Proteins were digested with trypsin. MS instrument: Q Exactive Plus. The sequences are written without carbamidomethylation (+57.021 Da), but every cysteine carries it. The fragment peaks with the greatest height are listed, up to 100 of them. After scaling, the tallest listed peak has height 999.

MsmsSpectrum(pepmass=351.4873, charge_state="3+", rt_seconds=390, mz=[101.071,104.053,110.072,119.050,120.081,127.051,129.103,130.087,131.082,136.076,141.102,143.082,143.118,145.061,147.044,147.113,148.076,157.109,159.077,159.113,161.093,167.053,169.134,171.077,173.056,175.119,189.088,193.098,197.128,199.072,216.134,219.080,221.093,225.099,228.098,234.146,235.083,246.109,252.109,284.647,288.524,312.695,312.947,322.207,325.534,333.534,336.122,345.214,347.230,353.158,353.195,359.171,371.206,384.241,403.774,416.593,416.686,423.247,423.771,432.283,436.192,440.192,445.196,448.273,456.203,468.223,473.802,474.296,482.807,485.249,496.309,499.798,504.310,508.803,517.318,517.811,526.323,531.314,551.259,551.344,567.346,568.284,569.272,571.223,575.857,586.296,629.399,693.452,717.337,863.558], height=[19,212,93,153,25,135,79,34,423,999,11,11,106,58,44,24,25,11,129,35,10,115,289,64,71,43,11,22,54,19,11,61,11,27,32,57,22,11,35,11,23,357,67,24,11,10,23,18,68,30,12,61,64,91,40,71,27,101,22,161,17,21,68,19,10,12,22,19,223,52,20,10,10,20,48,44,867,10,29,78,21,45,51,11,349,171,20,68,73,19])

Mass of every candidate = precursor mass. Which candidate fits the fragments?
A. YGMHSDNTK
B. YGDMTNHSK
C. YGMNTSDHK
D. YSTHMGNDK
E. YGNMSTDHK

Answer: B
Looking at matched b and y ions, we get 4 for A, 11 for B, 4 for C, 2 for D and 4 for E.

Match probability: 0.99
Annotation:
104.053: Imm-M
110.072: Imm-H
129.103: y1-H2O
130.087: y1-NH3
136.076: Imm-Y
147.113: y1
193.098: a2
216.134: y2-H2O
221.093: b2
234.146: y2
284.647: y5-H2O++
336.122: b3
353.158: int. TNH
353.195: y3-H2O
359.171: y6++
371.206: y3
416.686: y7++
436.192: y8-H2O++
440.192: int. TNHS
445.196: y8++
468.223: y4-NH3
485.249: y4
568.284: y5-H2O
569.272: y5-NH3
586.296: y5
717.337: y6